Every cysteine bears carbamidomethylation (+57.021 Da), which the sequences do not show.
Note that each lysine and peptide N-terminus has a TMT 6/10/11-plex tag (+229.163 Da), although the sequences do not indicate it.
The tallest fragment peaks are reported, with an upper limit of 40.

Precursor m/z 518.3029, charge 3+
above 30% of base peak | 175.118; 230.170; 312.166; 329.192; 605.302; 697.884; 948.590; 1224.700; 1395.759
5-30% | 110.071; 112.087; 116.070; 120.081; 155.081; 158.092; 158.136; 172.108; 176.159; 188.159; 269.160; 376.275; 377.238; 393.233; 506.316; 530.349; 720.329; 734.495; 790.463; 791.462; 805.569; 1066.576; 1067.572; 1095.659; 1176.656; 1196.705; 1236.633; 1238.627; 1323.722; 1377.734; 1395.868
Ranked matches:
1) FKVDFEPGR (0.99)
Mods: only the fixed ones
Theoretical neutral mass: 1551.8815 Da
Intensity explained: 62%
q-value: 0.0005
Species: Nematostella vectensis
Measured neutral mass: 1551.887 Da
Order taken from the database: P7-G8
What each peak is: 175.118 (y1) | 329.192 (y3) | 605.302 (y5) | 720.329 (y6) | 1176.656 (y8) | 377.238 (b1) | 734.495 (b2) | 948.590 (b4) | 1095.659 (b5) | 1224.700 (b6) | 158.092 (y1-NH3) | 312.166 (y3-NH3) | 805.569 (a3) | 1196.705 (a6) | 155.081 (internal-PG) | 112.087 (imm R-NH3) | 120.081 (imm F) | 230.170 (cleaved tag)

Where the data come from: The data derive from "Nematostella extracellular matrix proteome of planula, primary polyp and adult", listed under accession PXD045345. Organism: Nematostella vectensis. The protease used was trypsin. Acquired on Q Exactive.